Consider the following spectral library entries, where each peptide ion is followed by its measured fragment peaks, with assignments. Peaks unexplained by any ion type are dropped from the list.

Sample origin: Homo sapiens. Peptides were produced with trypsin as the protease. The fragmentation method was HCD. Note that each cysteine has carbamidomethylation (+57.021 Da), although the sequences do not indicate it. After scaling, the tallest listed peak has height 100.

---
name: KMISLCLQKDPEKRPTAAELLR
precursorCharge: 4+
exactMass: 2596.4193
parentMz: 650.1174
masses: [101.072,133.044,175.120,243.117,260.144,577.858,609.326,645.862,646.111,646.362,690.906,713.399,733.381,742.411,748.419,780.107,812.464,823.788,870.518,876.496,933.047,933.543]
heights: [7,5,9,5,6,29,11,21,34,31,100,5,6,21,15,33,16,33,7,11,6,8]
annotation: ["immonium Q","immonium C(cam)","y1","b2-NH3","b2","y10^2+","b10^2+","prec-NH3^4+","prec-NH3^4+ M+1","prec-NH3^4+ M+2","y12^2+","y18^3+","b6","y19^3+","y13^2+","y20^3+","y14^2+","y21^3+","y8","y15^2+","y16^2+","y16^2+ M+1"]
P(correct): 0.99

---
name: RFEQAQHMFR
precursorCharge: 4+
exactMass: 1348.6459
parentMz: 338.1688
masses: [110.072,120.081,157.108,158.093,175.119,276.182,277.117,295.650,304.176,322.187,405.228,433.218,453.228,590.285]
heights: [9,61,5,11,42,23,7,6,43,100,6,45,34,24]
annotation: ["immonium H","immonium F","y1-H2O","y1-NH3","y1","a2","int FE","y4^2+","b2","y2","a3","b3","y3","y4"]
P(correct): 0.99

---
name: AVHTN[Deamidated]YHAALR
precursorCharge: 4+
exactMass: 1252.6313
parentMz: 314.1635
masses: [110.071,136.075,143.117,175.119,209.139,215.641,237.134,239.113,262.625,273.133,275.460,284.171,288.202,290.160,301.128,308.171,309.661,338.180,359.238,361.848,365.702,394.871,412.687,423.215,430.276,453.207,464.733,473.739,517.204,533.263,542.268,567.334,687.305,730.396,845.422]
heights: [30,4,7,6,4,3,24,3,3,3,3,26,8,2,8,6,6,2,21,69,51,100,6,16,51,9,9,38,5,9,7,11,2,5,2]
annotation: ["immonium H","immonium Y","a2","y1","int VH-CO","y4^2+","int VH","int HT","b5^2+","int YH-CO","b7^3+","y5^2+","y2","b3-H2O","int YH","b3","prec-H2O^4+","int VHT","y3","y9^3+","y6^2+","y10^3+","b7^2+","y7^2+","y4","int VHTN[Deamidated]","y8-H2O^2+","y8^2+","int HTN[Deamidated]Y","y9-H2O^2+","y9^2+","y5","b6","y6","y7"]
P(correct): 0.99

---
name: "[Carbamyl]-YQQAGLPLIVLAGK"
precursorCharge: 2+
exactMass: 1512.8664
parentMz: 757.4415
masses: [101.071,129.102,136.076,147.113,179.081,200.103,204.134,207.077,257.124,258.145,275.171,318.108,328.162,335.135,370.208,388.256,463.193,487.324,534.231,536.380,591.252,600.405,810.544,923.628,980.650,1051.687,1162.722,1179.744]
heights: [39,23,44,7,25,7,19,26,34,6,13,7,10,44,6,18,30,22,30,6,28,6,100,13,92,57,12,32]
annotation: ["immonium Q","y1-H2O","immonium Y","y1","a1","int QA","y2","b1","int QQ","y3-NH3","y3","b2-NH3","int QQA","b2","int QAGL","y4","b3","y5","b4","int PLIVL","b5","y6","y8","y9","y10","y11","y12-NH3","y12"]
P(correct): 0.99

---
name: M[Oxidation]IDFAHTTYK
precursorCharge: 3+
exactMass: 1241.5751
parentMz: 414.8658
masses: [110.072,120.081,129.102,130.086,136.076,147.113,197.129,233.132,235.108,263.102,292.166,310.176,312.155,316.164,325.169,351.681,360.687,393.532,411.225,434.224,459.224,482.730,491.736,512.271,530.261,594.266,631.318,649.328,720.369,982.460]
heights: [100,43,89,58,61,62,11,51,53,19,11,48,14,11,39,14,31,67,30,28,18,11,48,87,56,11,23,41,45,12]
annotation: ["immonium H","immonium F","y1-H2O","y1-NH3","immonium Y","y1","b2-CH4SO","a2","int DF-CO","int DF","y2-H2O","y2","b3-CH4SO","y5-H2O^2+","y5^2+","y6-H2O^2+","y6^2+","prec-CH4SO^3+","y3","y7^2+","b4-CH4SO","y8-H2O^2+","y8^2+","y4","b5-CH4SO","b5","y5-H2O","y5","y6","y8"]
P(correct): 0.99

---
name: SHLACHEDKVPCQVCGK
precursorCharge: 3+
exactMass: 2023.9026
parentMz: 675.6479
masses: [110.072,129.103,133.044,147.113,197.105,204.135,207.089,225.100,244.131,258.092,320.174,338.184,364.167,386.152,409.223,424.694,463.238,474.230,475.696,485.221,539.743,569.255,580.273,589.278,591.297,646.630,669.974,706.314,728.836,751.322,808.854,809.355,835.360,844.375,848.380,900.918,947.452,950.386,1075.541,1078.488,1159.539,1177.547,1190.566]
heights: [8,13,4,3,12,8,4,88,3,4,3,28,16,8,6,27,7,3,6,7,27,3,9,32,6,4,3,3,3,11,4,5,4,16,100,26,10,6,3,5,7,4,3]
annotation: ["immonium H","y1-H2O","immonium C(cam)","y1","a2","y2","b2-H2O","b2","int DK","int PC","b3-H2O","b3","y3","int PCQ","b4","y7^2+","y4","y8^2+","b8^2+","int VPCQ","b9^2+","b5","b10-H2O^2+","b10^2+","y5","y16^3+","prec-NH3^3+","b6","y12^2+","y6","y13^2+","y13^2+ M+1","b7","y14^2+","y7","y15^2+","y8","b8","y9","b9","b10-H2O","b10","y10"]
P(correct): 0.99